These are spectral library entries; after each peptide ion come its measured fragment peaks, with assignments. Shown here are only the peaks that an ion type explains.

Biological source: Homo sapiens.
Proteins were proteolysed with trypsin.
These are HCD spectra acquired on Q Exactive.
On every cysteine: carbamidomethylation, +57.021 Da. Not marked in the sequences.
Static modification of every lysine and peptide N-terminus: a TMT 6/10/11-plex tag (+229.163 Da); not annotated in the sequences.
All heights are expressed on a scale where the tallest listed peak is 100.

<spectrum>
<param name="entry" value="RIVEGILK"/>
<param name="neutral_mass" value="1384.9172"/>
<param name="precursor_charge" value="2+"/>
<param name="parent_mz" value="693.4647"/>
<ms2>
  <pt mz="230.170" intensity="77" label="intact tag"/>
  <pt mz="376.275" intensity="45" label="y1"/>
  <pt mz="386.271" intensity="25" label="b1"/>
  <pt mz="482.330" intensity="6" label="b2-NH3"/>
  <pt mz="489.360" intensity="17" label="y2"/>
  <pt mz="581.398" intensity="5" label="b3-NH3"/>
  <pt mz="659.465" intensity="24" label="y4"/>
  <pt mz="684.951" intensity="100" label="prec-NH3²⁺"/>
  <pt mz="699.471" intensity="6" label="a4"/>
  <pt mz="710.440" intensity="8" label="b4-NH3"/>
  <pt mz="727.465" intensity="20" label="b4"/>
  <pt mz="767.460" intensity="8" label="b5-NH3"/>
  <pt mz="788.508" intensity="11" label="y5"/>
  <pt mz="869.573" intensity="5" label="y6-H2O"/>
  <pt mz="880.543" intensity="7" label="b6-NH3"/>
  <pt mz="887.574" intensity="11" label="y6"/>
  <pt mz="897.569" intensity="6" label="b6"/>
  <pt mz="1000.660" intensity="14" label="y7"/>
</ms2>
</spectrum>
Reliability: very high, 99%